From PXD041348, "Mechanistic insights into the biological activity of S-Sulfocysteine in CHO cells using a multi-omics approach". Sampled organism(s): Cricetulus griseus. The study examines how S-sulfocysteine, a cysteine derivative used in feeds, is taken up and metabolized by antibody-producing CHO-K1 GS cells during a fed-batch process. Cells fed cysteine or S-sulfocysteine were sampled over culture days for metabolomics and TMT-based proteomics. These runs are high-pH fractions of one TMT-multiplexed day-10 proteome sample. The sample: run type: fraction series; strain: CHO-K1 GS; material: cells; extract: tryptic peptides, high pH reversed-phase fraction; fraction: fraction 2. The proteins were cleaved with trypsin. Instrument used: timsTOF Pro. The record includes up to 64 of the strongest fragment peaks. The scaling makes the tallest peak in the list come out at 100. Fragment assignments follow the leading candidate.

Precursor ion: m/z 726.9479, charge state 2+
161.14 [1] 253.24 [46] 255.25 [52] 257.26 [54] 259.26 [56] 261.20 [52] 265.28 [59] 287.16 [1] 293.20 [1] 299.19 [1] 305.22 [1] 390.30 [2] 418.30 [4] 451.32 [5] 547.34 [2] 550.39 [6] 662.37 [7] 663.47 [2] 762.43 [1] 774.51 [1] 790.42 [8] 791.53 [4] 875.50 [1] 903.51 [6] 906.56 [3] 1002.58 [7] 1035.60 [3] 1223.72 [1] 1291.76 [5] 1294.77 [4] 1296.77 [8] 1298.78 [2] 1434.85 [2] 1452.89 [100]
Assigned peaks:
451.32 y1
550.39 y2
663.47 y3
791.53 y4
906.56 y5
1035.60 y6
418.30 b1
547.34 b2
662.37 b3
790.42 b4
903.51 b5
1002.58 b6
774.51 y4-NH3
390.30 a1
762.43 a4
1452.89 precursor
305.22 cleaved tag
ID: [TMTpro]-IEDQIVK[TMTpro], probability 0.90
Elemental formula: C53[13C]14H115N11[15N]4O19 | Precursor error: -2.2 ppm | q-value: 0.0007 | Observed mass: 1451.881 Da